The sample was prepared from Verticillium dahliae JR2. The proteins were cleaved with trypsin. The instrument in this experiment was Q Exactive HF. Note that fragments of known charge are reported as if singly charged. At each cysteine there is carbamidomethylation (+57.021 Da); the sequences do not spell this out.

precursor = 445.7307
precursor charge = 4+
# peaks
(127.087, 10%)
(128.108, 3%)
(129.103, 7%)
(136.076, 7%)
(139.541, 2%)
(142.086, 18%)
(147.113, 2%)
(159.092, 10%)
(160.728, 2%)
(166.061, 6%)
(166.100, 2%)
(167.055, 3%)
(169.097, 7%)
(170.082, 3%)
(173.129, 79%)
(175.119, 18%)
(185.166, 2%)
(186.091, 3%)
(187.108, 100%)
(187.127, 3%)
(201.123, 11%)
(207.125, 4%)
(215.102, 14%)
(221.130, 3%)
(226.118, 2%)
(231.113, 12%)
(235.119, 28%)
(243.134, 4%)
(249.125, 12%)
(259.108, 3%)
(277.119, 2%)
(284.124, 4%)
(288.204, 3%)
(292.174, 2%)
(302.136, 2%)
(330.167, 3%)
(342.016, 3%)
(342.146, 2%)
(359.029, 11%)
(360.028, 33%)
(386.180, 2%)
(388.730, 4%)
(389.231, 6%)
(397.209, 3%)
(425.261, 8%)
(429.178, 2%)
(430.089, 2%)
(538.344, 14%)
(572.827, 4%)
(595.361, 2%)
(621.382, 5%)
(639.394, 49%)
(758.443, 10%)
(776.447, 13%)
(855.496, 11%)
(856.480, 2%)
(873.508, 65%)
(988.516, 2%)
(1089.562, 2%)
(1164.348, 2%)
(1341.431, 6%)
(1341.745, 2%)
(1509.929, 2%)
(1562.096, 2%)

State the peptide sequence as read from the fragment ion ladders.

Precursor m/z 445.7307 at 4+ works out to 1778.894 Da neutral mass.

Here is the y series, read from the C-terminus and starting from water plus a proton (19.018):
y1 175.119: +156.101 = R
y2 288.204: +113.085 = L/I
y3 425.261: +137.057 = H
y4 538.344: +113.083 = L/I
y5 639.394: +101.050 = T
y6 776.447: +137.053 = H
y7 873.508: +97.061 = P
y8 988.516: +115.008 = D
y9 1089.562: +101.046 = T
How far from the last y ion to MH+? 690.34 = a gap, not read here

In the b series, reading runs from the N-terminus and begins at a proton (1.007):
b2 215.102: +214.095 = tentatively D + V, order unknown
b3 302.136: +87.034 = S

b 302.136 plus y 1089.562 differs from the neutral mass plus two protons by 389.21 = a gap, not read here

These steps get as far as <214.095>S<389.21>TDPHTLHLR, leaving the gaps open. L = Leu or Ile.

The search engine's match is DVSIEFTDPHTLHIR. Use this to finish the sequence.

DV accounts for the 214.095 gap (calc. 214.095).
IEF accounts for the 389.21 gap (calc. 389.195).
Its calculated mass is 1778.895 Da, and the precursor gives 1778.894.

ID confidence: 0.99
Identified fragments:
173.129	internal SI-CO
175.119	y1
187.108	a2
201.123	internal SI
207.125	internal PH-CO
215.102	b2
221.130	internal FT-CO
231.113	internal FT-H2O
235.119	internal PH
243.134	internal IE
249.125	internal FT
259.108	internal EF-H2O
277.119	internal EF
284.124	b3-H2O
288.204	y2
302.136	b3
330.167	internal SIE
388.730	y6++
397.209	b4-H2O
425.261	y3
538.344	y4
621.382	y5-H2O
639.394	y5
758.443	y6-H2O
776.447	y6
855.496	y7-H2O
856.480	y7-NH3
873.508	y7
988.516	y8
1089.562	y9